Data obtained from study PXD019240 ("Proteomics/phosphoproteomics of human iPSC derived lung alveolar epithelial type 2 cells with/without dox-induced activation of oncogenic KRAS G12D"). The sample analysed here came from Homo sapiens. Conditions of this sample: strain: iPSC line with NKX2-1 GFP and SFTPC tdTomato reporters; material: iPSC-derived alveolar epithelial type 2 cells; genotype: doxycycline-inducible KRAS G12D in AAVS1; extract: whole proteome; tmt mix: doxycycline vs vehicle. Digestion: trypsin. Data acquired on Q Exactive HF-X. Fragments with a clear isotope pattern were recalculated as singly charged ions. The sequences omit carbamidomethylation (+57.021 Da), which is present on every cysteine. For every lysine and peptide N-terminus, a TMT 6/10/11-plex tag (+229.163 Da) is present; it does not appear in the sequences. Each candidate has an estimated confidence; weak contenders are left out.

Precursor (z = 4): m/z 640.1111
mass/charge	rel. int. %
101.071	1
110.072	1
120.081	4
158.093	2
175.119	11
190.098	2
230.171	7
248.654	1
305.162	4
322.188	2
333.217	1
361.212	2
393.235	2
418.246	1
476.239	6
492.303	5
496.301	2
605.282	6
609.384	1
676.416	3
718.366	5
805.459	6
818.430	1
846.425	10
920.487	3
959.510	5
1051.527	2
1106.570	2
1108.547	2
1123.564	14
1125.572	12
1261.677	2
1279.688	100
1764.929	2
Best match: YVPVSCEKEVDALLHLAR
Probability: 0.90
Also possible: none
Formula: C109[13C]8H191N27[15N]2O32S
Theoretical neutral mass: 2556.4140 Da
Matched intensity: 15%
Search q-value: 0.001
Source protein: Kinesin-like protein KIFC1 (KIFC1, Q9BW19)
Measured neutral mass: 2556.415 Da
Interpreted peaks:
imm. H: 110.07
y1-NH3: 158.09
y1: 175.12
intact tag: 230.17
y4(2+): 248.65
b1: 393.24
b2: 492.30
y4: 496.30
y5: 609.38
b11: 1764.93